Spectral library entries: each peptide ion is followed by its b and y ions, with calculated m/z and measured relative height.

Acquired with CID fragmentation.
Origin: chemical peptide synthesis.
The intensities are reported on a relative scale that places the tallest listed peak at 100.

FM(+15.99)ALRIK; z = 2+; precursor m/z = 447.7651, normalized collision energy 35
> 147.113;2 "y1+"
> 260.197;1 "y2+"
> 295.111;6 "b2+"
> 318.170;2 "b5++"
> 366.148;4 "b3+"
> 374.712;9 "b6++"
> 416.298;100 "y3+"
> 529.382;6 "y4+"
> 600.419;37 "y5+"
> 635.333;3 "b5+"
> 747.455;2 "y6+"
> 748.417;6 "b6+"

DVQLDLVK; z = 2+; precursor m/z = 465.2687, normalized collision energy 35
> 147.113;4 "y1+"
> 215.103;33 "b2+"
> 246.181;4 "y2+"
> 343.161;15 "b3+"
> 358.221;32 "y6++"
> 359.265;3 "y3+"
> 407.755;3 "y7++"
> 456.245;15 "b4+"
> 474.292;12 "y4+"
> 571.272;2 "b5+"
> 587.376;40 "y5+"
> 684.356;3 "b6+"
> 715.435;100 "y6+"
> 783.425;13 "b7+"

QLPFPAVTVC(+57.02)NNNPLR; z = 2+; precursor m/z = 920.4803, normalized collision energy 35
> 385.256;4 "y3+"
> 486.271;2 "b4+"
> 499.299;2 "y4+"
> 613.342;2 "y5+"
> 677.848;36 "y12++"
> 727.385;3 "y6+"
> 753.429;4 "b7+"
> 799.909;100 "y14++"
> 854.477;1 "b8+"
> 856.451;17 "y15++"
> 887.415;14 "y7+"
> 953.545;1 "b9+"
> 986.484;7 "y8+"
> 1087.531;29 "y9+"
> 1186.600;10 "y10+"
> 1257.637;1 "y11+"
> 1354.690;22 "y12+"
> 1598.811;8 "y14+"

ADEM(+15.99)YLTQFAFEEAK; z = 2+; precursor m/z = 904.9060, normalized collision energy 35
> 347.193;6 "y3+"
> 463.149;8 "b4+"
> 476.235;16 "y4+"
> 535.761;5 "y9++"
> 592.303;2 "y10++"
> 623.304;34 "y5+"
> 626.213;11 "b5+"
> 694.341;38 "y6+"
> 739.297;28 "b6+"
> 747.353;6 "y12++"
> 811.874;4 "y13++"
> 840.344;13 "b7+"
> 841.409;64 "y7+"
> 968.403;15 "b8+"
> 969.468;46 "y8+"
> 1070.515;100 "y9+"
> 1115.471;17 "b9+"
> 1183.599;41 "y10+"
> 1186.509;20 "b10+"
> 1333.577;15 "b11+"
> 1346.663;23 "y11+"
> 1462.620;9 "b12+"
> 1493.698;2 "y12+"
> 1591.662;7 "b13+"
> 1662.699;5 "b14+"

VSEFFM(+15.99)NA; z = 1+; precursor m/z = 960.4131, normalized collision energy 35
> 351.133;37 "y3+"
> 463.219;11 "b4+"
> 498.202;55 "y4+"
> 610.287;36 "b5+"
> 645.270;55 "y5+"
> 757.323;85 "b6+"
> 774.313;28 "y6+"
> 861.345;23 "y7+"
> 871.365;100 "b7+"

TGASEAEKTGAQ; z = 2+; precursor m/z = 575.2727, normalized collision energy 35
> 218.114;6 "y2+"
> 230.114;17 "b3+"
> 275.135;5 "y3+"
> 317.146;7 "b4+"
> 376.183;20 "y4+"
> 417.204;6 "y8++"
> 446.188;37 "b5+"
> 460.720;13 "y9++"
> 466.720;5 "b10++"
> 496.238;27 "y10++"
> 502.238;46 "b11++"
> 504.278;58 "y5+"
> 517.225;32 "b6+"
> 524.749;6 "y11++"
> 633.320;63 "y6+"
> 646.268;53 "b7+"
> 704.357;100 "y7+"
> 774.363;23 "b8+"
> 833.400;32 "y8+"
> 875.411;24 "b9+"
> 920.432;34 "y9+"
> 932.432;14 "b10+"
> 991.469;7 "y10+"
> 1003.469;79 "b11+"